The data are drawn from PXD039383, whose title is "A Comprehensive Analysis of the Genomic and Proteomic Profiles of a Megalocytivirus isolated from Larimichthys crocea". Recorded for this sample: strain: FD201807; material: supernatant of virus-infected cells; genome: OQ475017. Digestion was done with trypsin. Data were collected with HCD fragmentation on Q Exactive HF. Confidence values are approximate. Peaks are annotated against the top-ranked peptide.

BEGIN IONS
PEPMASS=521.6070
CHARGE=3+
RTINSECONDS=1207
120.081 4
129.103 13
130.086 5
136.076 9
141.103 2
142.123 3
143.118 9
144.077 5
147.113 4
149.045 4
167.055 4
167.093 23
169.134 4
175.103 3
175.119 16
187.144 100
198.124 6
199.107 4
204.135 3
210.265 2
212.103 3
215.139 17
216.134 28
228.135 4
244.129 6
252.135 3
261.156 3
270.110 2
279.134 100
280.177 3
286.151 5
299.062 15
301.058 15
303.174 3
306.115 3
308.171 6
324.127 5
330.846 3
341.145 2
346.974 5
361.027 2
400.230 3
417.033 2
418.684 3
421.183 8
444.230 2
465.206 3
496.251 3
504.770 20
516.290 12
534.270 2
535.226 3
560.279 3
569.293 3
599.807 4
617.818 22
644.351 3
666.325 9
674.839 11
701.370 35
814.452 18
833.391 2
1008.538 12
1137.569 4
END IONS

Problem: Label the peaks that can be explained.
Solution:
175.119,y1
303.174,y2
516.290,y5
644.351,y6
701.370,y7
814.452,y8
1008.538,y9
504.770,y9++
1137.569,y10
569.293,y10++
617.818,y11++
674.839,y12++
215.139,b2
286.151,y2-NH3
666.325,y12-NH3++
187.144,a2
212.103,internal-NP
228.135,internal-LN
280.177,internal-H(cam)L-CO
308.171,internal-H(cam)L
324.127,internal-EH(cam)
341.145,internal-NPE
421.183,internal-PEH(cam)
534.270,internal-PEH(cam)L
535.226,internal-NPEH(cam)

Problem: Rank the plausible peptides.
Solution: TLNPEH(cam)LGQGGVQR
ID confidence: 90%

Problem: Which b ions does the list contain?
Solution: b2.